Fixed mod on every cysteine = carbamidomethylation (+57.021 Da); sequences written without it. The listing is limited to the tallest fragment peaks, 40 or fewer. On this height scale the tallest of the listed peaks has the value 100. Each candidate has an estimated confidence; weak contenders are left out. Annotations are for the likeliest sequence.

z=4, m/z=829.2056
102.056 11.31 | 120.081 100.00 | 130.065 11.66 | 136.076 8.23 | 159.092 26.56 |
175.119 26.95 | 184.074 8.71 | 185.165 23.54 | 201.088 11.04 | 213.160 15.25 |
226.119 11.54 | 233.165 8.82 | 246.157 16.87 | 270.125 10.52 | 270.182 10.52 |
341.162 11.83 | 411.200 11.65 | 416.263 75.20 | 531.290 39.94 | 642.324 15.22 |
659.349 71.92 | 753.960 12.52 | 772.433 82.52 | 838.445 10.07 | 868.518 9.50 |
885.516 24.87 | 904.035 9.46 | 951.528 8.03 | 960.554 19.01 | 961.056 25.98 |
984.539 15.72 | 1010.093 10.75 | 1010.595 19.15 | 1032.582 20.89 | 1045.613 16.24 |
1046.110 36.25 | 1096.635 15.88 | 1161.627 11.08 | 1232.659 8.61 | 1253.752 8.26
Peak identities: y1 (175.12); y2 (246.16); y4 (416.26); y5 (531.29); y6 (659.35); y7 (772.43); y8 (885.52); y9 (1032.58); y10 (1161.63); y11 (1232.66); b2 (213.16); b3 (270.18); b9 (838.45); b10 (951.53); b20(2+) (984.54); y6-17 (642.32); a2 (185.17); internal AE (201.09); internal PQ (226.12); internal PQGQ (411.20); imm E (102.06); imm F (120.08)
Peptide call: IVGASPQGQLVATILHPNGNIAEFLLQDGLAR as its M+1 isotope
Posterior probability: 75%
Competing matches: IVGASPQGQLVATILHPN(+0.98)GNIAEFLLQDGLAR [10%]
Deamidation and a 13C precursor both add about 1 Da.
Observed mass: 3312.793 Da (M+1 peak)

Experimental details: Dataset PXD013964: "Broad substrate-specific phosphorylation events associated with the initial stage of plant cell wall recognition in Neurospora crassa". Source organism: Neurospora crassa. Experimental condition: strain: FGSC 2489; genotype: wild type; medium: Vogel's salts, pre-grown on 2% sucrose; treatment: cellobiose; dose: 0.5%; time: 2 minute. Peptides were produced with trypsin as the protease. Note that the instrument was Q Exactive.